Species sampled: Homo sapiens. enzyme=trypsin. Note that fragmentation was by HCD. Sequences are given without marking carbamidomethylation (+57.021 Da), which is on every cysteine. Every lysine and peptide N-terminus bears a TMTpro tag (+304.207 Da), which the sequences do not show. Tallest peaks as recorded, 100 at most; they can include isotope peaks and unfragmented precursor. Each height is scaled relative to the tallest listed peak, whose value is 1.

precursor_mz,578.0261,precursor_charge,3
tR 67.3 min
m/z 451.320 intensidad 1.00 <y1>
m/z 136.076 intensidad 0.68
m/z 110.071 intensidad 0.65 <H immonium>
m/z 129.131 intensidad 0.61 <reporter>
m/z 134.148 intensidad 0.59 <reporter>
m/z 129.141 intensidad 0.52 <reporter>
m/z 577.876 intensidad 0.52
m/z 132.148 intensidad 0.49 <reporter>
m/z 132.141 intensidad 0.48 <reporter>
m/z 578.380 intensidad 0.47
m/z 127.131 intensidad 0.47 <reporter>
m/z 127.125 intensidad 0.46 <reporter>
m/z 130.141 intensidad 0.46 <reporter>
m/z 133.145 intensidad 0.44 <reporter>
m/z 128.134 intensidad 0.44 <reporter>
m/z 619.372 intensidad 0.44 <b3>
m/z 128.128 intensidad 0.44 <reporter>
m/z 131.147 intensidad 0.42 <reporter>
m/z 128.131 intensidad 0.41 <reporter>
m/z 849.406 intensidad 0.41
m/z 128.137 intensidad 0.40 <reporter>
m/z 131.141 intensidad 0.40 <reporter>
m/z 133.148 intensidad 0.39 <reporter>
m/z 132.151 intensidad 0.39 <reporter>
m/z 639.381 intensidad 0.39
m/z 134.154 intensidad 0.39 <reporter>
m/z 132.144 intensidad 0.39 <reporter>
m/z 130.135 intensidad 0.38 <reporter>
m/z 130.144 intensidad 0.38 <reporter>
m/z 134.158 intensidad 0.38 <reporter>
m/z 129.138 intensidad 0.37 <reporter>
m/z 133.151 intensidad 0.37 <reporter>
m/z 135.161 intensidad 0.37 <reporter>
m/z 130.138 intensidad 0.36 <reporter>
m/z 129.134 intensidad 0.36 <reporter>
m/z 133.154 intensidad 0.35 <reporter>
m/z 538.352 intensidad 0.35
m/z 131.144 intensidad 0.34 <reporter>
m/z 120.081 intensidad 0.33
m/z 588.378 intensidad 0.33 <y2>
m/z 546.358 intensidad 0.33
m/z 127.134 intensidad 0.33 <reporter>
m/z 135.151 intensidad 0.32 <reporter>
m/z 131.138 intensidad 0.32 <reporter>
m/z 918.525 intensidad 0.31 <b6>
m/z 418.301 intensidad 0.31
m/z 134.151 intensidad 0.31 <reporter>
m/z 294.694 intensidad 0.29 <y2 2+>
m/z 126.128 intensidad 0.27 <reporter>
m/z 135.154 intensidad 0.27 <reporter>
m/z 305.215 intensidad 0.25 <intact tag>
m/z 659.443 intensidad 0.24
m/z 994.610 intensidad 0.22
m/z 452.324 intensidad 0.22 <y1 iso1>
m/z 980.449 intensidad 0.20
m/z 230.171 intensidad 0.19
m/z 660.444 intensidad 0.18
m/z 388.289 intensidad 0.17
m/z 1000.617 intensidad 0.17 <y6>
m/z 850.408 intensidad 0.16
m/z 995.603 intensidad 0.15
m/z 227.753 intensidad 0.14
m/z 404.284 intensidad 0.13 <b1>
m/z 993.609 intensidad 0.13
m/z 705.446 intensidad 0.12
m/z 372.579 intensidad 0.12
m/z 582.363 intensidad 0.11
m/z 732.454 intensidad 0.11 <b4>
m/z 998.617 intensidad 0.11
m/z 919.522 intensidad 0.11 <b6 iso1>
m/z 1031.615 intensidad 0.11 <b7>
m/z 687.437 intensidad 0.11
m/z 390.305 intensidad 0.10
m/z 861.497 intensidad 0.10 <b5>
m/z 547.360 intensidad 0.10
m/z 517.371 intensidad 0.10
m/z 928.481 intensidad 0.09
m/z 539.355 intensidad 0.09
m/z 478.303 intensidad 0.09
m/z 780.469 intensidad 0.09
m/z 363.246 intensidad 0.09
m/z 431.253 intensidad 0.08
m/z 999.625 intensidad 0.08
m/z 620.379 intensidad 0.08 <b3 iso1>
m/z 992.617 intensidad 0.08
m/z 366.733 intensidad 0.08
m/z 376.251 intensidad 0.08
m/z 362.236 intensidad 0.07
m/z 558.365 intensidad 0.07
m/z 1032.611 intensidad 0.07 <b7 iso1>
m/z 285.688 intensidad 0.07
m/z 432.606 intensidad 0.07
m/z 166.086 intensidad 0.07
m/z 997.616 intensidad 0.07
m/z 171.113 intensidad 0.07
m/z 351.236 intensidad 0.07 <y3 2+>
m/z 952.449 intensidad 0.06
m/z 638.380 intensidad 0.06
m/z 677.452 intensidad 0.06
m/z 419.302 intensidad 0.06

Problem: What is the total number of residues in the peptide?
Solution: Peptide length = 10 residues.

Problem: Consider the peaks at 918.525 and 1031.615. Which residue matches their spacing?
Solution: The gap comes to 113.090. The residue that fits is leucine or isoleucine (L/I), residue mass 113.084.

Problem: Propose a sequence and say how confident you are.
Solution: VTNIEGLLHK, almost certain

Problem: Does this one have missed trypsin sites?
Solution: Zero missed sites.

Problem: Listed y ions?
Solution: y1, y2, y3 and y6.